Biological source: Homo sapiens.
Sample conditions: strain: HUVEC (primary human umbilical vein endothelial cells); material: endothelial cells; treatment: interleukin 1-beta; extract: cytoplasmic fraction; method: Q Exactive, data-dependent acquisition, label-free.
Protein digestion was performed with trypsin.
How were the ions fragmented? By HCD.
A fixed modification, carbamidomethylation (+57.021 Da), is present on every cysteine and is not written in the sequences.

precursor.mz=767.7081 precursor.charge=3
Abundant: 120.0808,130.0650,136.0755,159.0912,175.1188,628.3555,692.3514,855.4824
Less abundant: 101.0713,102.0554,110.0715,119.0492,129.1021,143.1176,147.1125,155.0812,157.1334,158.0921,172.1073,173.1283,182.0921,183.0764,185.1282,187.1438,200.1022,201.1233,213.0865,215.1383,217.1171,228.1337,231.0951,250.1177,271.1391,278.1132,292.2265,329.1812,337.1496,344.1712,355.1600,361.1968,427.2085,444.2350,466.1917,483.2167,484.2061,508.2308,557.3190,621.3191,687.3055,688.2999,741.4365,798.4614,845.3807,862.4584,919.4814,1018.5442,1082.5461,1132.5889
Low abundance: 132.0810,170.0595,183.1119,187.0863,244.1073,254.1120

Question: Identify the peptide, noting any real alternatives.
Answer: QAATEFGWTLNYGGIALM[+15.9949]WR
Confidence: 0.99
Lower-ranked matches: none

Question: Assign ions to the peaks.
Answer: 101.0713 (a1); 102.0554 (imm. E); 120.0808 (imm. F); 136.0755 (imm. Y); 157.1334 (IA-CO internal); 158.0921 (y1-NH3); 159.0912 (imm. W); 172.1073 (a2); 175.1188 (y1); 182.0921 (b2-H2O); 183.0764 (b2-NH3); 185.1282 (IA internal); 187.1438 (TL-CO internal); 200.1022 (b2); 213.0865 (TE-H2O internal); 215.1383 (TL internal); 228.1337 (LN internal); 231.0951 (TE internal); 244.1073 (GW internal); 250.1177 (NY-CO internal); 254.1120 (b3-NH3); 271.1391 (b3); 278.1132 (NY internal); 329.1812 (TLN internal); 344.1712 (y2-NH3); 355.1600 (b4-NH3); 361.1968 (y2); 444.2350 (y3-CH4SO); 483.2167 (b5-H2O); 484.2061 (b5-NH3); 508.2308 (y3); 557.3190 (y4-CH4SO); 621.3191 (y4); 628.3555 (y5-CH4SO); 687.3055 (b7-H2O); 688.2999 (b7-NH3); 692.3514 (y5); 741.4365 (y6-CH4SO); 798.4614 (y7-CH4SO); 855.4824 (y8-CH4SO); 862.4584 (y7); 919.4814 (y8); 1018.5442 (y9-CH4SO); 1082.5461 (y9); 1132.5889 (y10-CH4SO)

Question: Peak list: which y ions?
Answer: y1, y2, y3, y4, y5, y7, y8 and y9.

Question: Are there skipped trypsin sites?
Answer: Zero missed sites.

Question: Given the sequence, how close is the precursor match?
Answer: Expected m/z 767.7089; deviation -1.0 ppm.

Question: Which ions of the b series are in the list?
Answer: b2 and b3.